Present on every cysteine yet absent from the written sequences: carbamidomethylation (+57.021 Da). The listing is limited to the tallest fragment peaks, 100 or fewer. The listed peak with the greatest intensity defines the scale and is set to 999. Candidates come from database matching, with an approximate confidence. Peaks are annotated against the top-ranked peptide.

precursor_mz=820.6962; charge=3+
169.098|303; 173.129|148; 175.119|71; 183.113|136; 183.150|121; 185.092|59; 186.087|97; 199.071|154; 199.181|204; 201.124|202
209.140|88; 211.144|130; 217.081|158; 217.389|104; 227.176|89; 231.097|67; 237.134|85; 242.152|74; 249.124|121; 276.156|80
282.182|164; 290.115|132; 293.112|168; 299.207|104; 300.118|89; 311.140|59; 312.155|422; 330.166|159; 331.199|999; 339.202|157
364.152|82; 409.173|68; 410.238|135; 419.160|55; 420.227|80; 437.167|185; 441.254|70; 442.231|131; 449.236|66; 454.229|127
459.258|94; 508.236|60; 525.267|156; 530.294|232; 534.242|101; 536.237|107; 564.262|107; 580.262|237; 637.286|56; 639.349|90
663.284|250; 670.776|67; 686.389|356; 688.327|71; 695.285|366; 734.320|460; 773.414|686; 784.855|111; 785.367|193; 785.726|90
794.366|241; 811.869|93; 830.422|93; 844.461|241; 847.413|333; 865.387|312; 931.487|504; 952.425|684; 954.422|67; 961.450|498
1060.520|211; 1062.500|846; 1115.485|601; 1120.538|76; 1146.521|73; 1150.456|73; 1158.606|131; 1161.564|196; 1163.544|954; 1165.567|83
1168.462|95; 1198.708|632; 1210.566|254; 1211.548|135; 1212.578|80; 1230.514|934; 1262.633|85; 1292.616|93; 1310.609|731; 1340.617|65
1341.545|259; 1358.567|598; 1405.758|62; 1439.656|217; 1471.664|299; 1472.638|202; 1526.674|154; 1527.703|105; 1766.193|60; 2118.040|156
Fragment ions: y3 331.20, y8 773.41, y10 931.49, internal EVT-H2O 312.16, y7 686.39, y9 844.46, y5 530.29, y11 1060.52, y12 1161.56, b4 437.17, internal EVT 330.17, b3-H2O 290.12, y4-NH3 442.23, b5 536.24, b11 1168.46, y4 459.26, y13 1292.62, b11-H2O 1150.46, y4-H2O 441.25, a4 409.17, y19-NH3²⁺ 954.42, b6 637.29, b4-H2O 419.16
Sequence: GSYEVTDESEAMTESASGVAQPSK
Match confidence: very high
Formula: C100H158N26O44S; Calculated monoisotopic mass: 2459.0646 Da; Error: +0.9 ppm; Matched intensity: 25%; Backbone bonds with an ion: 13 of 23; From protein: AHNAK nucleoprotein (ahnak, F1QZ50)

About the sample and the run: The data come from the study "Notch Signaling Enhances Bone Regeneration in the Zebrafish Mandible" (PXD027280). Material from Danio rerio was analysed. The sample: material: regenerating mandible tissue. Proteolytic enzyme: trypsin. Instrument = Q Exactive HF. The software merged each recognised isotope cluster into one peak at charge 1.